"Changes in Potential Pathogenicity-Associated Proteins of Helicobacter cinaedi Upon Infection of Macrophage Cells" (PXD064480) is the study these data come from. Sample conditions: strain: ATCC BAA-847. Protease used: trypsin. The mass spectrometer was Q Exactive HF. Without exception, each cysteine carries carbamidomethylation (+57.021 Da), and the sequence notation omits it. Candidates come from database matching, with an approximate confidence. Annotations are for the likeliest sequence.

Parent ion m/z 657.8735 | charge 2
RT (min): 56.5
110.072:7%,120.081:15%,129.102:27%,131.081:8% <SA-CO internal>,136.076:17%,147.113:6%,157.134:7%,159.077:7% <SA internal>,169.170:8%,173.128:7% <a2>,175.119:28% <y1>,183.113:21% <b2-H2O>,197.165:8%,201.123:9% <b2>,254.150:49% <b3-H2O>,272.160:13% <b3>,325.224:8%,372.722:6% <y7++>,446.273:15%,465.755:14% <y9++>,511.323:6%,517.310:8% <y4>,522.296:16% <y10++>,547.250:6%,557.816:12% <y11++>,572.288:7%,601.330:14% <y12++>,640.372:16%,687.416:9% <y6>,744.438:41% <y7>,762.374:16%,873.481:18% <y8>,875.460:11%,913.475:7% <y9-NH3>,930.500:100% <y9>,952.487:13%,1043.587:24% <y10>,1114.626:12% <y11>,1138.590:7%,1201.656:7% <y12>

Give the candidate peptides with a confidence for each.
1) LSALGEGGLVKDR, very high

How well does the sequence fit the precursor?
A theoretical m/z of 657.8724 puts the error at +1.6 ppm.

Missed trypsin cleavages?
1 (after K11).